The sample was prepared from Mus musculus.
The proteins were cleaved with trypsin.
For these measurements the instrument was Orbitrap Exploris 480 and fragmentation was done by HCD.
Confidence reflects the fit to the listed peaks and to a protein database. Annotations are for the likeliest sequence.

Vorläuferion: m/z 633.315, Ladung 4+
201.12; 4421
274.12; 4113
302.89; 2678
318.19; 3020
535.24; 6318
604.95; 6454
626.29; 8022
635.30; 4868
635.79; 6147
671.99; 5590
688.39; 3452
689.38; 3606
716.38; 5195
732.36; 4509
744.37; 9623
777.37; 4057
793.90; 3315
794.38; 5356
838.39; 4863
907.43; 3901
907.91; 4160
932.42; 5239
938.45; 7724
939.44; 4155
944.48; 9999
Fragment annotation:
y2 +WL 318.19
y12(2+) 793.90
y18(3+) 777.37
b2 +SI 201.12
b6 716.38
b8 +ID 944.48
b15(2+) 938.45
Candidate: SIDRPFIDPQRYEEEHLSWL
Assignment confidence: highly likely, 90%
Modifications: none; Formula: C115H168N30O35; Calculated mass: 2529.2288 Da; From protein: Vacuolar protein sorting-associated protein 18 homolog (Vps18, Q8R307); Residues whose order the peaks leave open: S1-I2, D3-F6, I7-D8, P9-E15, H16-S18, W19-L20